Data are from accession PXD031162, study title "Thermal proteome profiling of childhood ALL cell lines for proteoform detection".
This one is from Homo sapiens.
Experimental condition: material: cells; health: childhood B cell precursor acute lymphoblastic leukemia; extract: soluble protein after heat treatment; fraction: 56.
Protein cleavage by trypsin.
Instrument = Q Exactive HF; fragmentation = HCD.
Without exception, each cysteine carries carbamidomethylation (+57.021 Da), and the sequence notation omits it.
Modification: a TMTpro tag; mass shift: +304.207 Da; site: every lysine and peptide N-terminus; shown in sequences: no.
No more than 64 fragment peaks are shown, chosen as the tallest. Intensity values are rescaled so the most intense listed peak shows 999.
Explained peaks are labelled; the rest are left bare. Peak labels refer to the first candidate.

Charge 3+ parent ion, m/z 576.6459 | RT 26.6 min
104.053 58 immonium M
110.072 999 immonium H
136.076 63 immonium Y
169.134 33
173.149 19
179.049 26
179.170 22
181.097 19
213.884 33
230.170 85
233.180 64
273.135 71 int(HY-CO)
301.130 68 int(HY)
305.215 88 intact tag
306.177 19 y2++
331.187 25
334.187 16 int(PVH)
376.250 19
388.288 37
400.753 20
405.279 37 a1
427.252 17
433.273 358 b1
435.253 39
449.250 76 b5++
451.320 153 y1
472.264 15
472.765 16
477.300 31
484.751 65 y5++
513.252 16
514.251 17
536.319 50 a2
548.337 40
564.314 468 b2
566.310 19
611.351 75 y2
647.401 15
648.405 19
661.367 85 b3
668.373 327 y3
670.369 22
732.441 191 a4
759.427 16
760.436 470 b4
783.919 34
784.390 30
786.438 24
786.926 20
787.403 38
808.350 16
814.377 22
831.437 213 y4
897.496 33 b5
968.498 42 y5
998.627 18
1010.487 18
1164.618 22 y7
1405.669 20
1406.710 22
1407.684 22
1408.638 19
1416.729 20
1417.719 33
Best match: QMPVHYGCK - 99%
PTMs: only the fixed ones
Monoisotopic mass: 1726.9144 Da
Precursor mass error: +0.8 ppm
Share of listed intensity explained: 80%
Bond coverage: 8 of 8
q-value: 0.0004
From protein: 2-oxoisovalerate dehydrogenase subunit alpha, mitochondrial (BCKDHA, P12694)
Position in protein: 190-198
Protein's organism: Homo sapiens
Neutral mass: 1726.916 Da